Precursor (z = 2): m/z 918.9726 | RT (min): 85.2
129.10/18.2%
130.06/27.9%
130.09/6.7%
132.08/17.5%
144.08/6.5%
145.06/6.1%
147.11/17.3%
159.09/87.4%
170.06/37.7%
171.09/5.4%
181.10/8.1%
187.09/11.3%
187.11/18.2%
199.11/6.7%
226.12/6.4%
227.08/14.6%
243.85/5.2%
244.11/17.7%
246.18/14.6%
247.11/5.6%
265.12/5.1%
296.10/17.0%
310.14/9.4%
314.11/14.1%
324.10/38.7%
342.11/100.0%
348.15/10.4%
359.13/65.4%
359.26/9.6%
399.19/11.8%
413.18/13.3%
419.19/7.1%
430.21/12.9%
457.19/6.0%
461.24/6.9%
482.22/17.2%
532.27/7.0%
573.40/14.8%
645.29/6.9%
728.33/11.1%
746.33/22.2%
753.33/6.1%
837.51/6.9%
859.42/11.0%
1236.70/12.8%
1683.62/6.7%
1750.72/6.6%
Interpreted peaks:
y1 147.11
y2 246.18
y3 359.26
y5 573.40
y7 837.51
b2 244.11
b3 359.13
y1-H2O 129.10
y1-NH3 130.09
int(PTEA) 399.19
imm(W) 159.09
Best hit: WGDVGSPTEATYTIIVK (confidence 0.75) or WGDVGSPTEATYTILVK (confidence 0.15)
These differ only by I and L, which have the same mass.

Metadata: Species sampled: Priestia megaterium NBRC 15308 = ATCC 14581. Sample conditions: strain: NBRC 15308 (ATCC 14581). Proteolysis was carried out with trypsin. These spectra were measured on Q Exactive.